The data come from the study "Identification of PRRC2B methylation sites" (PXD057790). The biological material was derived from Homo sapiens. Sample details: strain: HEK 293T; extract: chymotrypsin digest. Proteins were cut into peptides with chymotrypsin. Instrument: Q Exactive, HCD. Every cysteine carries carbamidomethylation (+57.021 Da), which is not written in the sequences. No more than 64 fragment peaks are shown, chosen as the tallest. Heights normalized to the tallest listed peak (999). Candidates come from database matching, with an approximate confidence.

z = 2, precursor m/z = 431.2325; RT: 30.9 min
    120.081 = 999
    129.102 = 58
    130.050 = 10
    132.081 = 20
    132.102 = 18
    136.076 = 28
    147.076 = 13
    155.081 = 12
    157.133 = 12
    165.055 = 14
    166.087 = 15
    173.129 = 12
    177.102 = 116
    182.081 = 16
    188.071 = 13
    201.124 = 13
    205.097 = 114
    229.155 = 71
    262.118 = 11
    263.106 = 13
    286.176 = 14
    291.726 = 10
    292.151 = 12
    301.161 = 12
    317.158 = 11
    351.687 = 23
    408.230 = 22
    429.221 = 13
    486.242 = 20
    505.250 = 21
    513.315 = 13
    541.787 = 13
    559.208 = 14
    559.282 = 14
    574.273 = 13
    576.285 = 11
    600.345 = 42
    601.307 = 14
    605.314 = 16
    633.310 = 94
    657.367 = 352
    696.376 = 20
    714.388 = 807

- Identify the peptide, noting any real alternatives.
  FGGSRAGPL
Assignment confidence: 0.99

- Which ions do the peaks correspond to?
  immonium F = 120.081 | y1 = 132.102 | int. GP = 155.081 | a2 = 177.102 | b2 = 205.097 | y2 = 229.155 | b3 = 262.118 | y3 = 286.176 | int. GSR = 301.161 | b7^2+ = 317.158 | b5 = 505.250 | y5 = 513.315 | b6 = 576.285 | y6 = 600.345 | a7 = 605.314 | b7 = 633.310 | y7 = 657.367 | y8-H2O = 696.376 | y8 = 714.388

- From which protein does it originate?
  Probable ATP-dependent RNA helicase DDX5 (DDX5, P17844), residues 21 to 29.

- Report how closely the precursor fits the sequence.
  From the calculated m/z, 431.2325, an error of 0.0 ppm follows.

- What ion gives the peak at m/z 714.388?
  The ion y8 gives the peak at m/z 714.388; it corresponds to the last 8 residues (GGSRAGPL), charge 1+.

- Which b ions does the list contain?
  b2, b3, b5, b6 and b7.